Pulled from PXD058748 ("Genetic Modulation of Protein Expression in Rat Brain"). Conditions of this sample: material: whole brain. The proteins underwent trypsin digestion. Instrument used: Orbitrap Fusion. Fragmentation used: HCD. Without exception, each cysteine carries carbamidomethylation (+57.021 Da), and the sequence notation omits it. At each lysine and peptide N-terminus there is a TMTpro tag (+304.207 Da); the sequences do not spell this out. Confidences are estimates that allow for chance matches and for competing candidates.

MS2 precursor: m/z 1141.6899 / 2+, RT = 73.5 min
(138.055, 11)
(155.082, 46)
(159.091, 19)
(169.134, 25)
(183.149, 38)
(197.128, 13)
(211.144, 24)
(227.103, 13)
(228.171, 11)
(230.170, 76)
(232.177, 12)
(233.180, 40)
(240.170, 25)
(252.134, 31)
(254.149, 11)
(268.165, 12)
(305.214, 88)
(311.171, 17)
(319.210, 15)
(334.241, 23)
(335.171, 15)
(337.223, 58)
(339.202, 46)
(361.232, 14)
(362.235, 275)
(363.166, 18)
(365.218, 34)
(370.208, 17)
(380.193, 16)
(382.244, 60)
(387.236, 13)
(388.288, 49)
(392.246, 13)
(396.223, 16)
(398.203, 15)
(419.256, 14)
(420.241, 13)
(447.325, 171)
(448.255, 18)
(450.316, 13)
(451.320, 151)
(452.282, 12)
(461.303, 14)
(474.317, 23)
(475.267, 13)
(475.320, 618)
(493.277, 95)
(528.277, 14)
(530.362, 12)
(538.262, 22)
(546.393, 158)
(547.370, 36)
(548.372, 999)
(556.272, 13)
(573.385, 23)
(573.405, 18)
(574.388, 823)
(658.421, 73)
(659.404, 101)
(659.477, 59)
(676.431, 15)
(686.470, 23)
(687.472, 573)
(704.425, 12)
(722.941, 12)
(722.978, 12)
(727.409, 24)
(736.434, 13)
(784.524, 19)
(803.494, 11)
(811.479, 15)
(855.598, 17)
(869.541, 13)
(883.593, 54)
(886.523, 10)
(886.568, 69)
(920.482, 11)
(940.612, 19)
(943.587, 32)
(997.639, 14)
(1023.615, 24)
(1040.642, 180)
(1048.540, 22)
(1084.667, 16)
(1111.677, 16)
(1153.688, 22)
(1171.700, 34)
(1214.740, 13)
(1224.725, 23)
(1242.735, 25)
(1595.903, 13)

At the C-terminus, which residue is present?
Lysine, symbol K.

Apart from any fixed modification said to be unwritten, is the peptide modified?
None to report.

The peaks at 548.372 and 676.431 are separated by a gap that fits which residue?
Gap: 128.059 | Match: glutamine (Q) | Residue mass: 128.059

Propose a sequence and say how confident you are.
GLVLPVGGSSAPGPLQPK (prob. 99%)

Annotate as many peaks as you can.
int. PG at 155.082, int. PV-CO at 169.134, int. LP-CO at 183.149, int. PV at 197.128, int. LP at 211.144, int. PGP at 252.134, int. PVG at 254.149, int. GPL at 268.165, intact tag at 305.214, int. PVGG at 311.171, a1 at 334.241, int. PLQ at 339.202, b1 at 362.235, int. PGPL at 365.218, int. GPLQ at 396.223, int. PVGGS at 398.203, a2 at 447.325, y1 at 451.320, b2 at 475.320, int. PGPLQ at 493.277, y2-H2O at 530.362, a3 at 546.393, y2 at 548.372, b3 at 574.388, y3-H2O at 658.421, y3-NH3 at 659.404, a4 at 659.477, y3 at 676.431, b4 at 687.472, b5 at 784.524, a6 at 855.598, y5-NH3 at 869.541, b6 at 883.593, y5 at 886.568, b7 at 940.612, y6 at 943.587, b8 at 997.639, y7-NH3 at 1023.615, y7 at 1040.642, b9 at 1084.667, y8 at 1111.677, b10-H2O at 1153.688, b10 at 1171.700, a11 at 1214.740, b11-H2O at 1224.725, b11 at 1242.735, y14 at 1595.903

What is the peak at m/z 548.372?
m/z 548.372, ion y2, the last 2 residues (PK), charge 1+.

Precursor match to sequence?
Against the calculated m/z of 1141.6900, the error is -0.1 ppm.